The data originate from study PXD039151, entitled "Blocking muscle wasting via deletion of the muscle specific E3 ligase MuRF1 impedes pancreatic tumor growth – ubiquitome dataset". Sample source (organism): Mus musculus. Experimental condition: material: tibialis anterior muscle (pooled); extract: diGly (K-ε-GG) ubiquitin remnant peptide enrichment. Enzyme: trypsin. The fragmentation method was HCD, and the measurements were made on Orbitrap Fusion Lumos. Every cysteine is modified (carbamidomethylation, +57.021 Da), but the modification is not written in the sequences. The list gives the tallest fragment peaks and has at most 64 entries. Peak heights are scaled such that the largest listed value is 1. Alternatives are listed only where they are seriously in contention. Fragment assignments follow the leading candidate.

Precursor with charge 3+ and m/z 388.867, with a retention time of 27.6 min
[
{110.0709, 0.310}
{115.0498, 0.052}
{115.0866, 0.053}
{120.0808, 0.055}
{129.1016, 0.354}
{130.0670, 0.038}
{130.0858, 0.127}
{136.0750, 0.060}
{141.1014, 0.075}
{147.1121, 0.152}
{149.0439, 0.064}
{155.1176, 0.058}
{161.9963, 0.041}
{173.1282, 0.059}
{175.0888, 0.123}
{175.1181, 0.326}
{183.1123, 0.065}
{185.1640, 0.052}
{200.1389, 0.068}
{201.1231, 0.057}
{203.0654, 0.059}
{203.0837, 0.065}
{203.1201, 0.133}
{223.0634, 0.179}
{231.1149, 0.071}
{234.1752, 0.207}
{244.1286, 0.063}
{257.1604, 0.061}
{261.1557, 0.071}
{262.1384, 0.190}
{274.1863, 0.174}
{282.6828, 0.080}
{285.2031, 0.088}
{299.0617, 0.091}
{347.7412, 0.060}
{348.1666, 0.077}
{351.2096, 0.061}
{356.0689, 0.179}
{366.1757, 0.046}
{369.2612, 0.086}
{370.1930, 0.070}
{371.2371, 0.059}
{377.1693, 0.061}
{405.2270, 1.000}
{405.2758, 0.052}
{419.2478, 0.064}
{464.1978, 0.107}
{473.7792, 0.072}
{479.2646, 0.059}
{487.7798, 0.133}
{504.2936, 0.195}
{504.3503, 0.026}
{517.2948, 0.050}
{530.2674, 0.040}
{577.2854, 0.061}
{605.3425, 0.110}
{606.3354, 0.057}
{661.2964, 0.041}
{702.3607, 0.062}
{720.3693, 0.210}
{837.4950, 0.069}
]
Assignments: 175.09 a2 | 175.12 y1 | 203.08 b2 | 203.12 y3^2 | 257.16 y2-NH3 | 274.19 y2 | 405.23 y3 | 504.29 y4 | 605.34 y5 | 661.30 b5 | 702.36 y6-H2O | 720.37 y6
ID: MAK[+114.0429]DTVMVR
Conf.: almost certain
Could also be: none in contention
Mods: a diglycine remnant of ubiquitin on K3
Elemental formula: C47H85N15O15S2
Monoisotopic mass: 1163.5791 Da
Bonds covered: 7 of 8
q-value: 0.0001
Source protein: Titin (Ttn, A2ASS6)
Position in protein: 1231-1239
Species: Mus musculus
Measured neutral mass: 1163.579 Da
Order taken from the database: M1-A2